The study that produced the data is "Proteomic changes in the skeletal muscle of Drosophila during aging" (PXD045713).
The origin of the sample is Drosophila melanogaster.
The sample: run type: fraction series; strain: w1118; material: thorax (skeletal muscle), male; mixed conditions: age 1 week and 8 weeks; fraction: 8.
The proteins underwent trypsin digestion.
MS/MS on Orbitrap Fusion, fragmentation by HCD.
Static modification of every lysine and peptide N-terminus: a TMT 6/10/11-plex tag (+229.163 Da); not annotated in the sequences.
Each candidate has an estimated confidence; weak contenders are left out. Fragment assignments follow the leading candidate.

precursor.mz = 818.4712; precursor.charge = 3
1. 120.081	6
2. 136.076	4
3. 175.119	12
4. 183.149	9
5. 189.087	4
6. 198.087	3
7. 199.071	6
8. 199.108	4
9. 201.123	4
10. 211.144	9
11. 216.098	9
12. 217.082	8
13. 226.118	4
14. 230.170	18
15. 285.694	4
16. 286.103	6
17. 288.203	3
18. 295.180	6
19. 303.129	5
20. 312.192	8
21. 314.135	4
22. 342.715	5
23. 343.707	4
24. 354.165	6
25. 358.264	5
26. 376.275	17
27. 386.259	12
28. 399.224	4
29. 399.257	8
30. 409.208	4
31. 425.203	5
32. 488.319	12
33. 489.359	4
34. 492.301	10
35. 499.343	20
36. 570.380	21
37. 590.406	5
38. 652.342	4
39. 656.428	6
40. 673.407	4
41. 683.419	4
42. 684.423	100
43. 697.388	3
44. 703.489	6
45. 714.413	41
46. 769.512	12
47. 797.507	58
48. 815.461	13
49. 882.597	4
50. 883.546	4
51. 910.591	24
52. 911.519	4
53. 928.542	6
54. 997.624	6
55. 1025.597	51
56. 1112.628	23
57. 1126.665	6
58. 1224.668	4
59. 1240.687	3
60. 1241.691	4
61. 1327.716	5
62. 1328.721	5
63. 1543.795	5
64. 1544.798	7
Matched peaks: y1 175.119, int(PL-CO) 183.149, int(SE-CO) 189.087, int(SQ-H2O) 198.087, int(SE-H2O) 199.071, int(TP) 199.108, int(IS) 201.123, int(PL) 211.144, int(SQ) 216.098, int(SE) 217.082, tag ion 230.170, y2 288.203, int(SQS) 303.129, int(PLT) 312.192, int(PES) 314.135, a2 358.264, b2 386.259, int(SPLT) 399.224, y4 488.319, b3 499.343, b4 570.380, a5 656.428, b5 684.423, y6-NH3 697.388, y6 714.413, a6 769.512, b6 797.507, y7 815.461, a7 882.597, b7 910.591, y8-NH3 911.519, y8 928.542, b8 997.624, y9 1025.597, y10 1112.628, b9 1126.665, y11 1240.687, y11 isotope 1241.691, y12 1327.716, y12 isotope 1328.721, y14 1543.795, y14 isotope 1544.798
Candidate peptides:
1. GVLANLISESQSPLTPESIIR (prob. 90%)
Modifications: only the fixed ones
Monoisotopic mass: 2452.3740 Da
Precursor error: +7.2 ppm
Matched intensity: 82%
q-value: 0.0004
Source protein: Gamma-tubulin complex component (Q5BIB1)
Protein positions: 9-29
Taxon: Drosophila melanogaster
Stretches of unproven order: G1-V2, P16-E17, S18-I19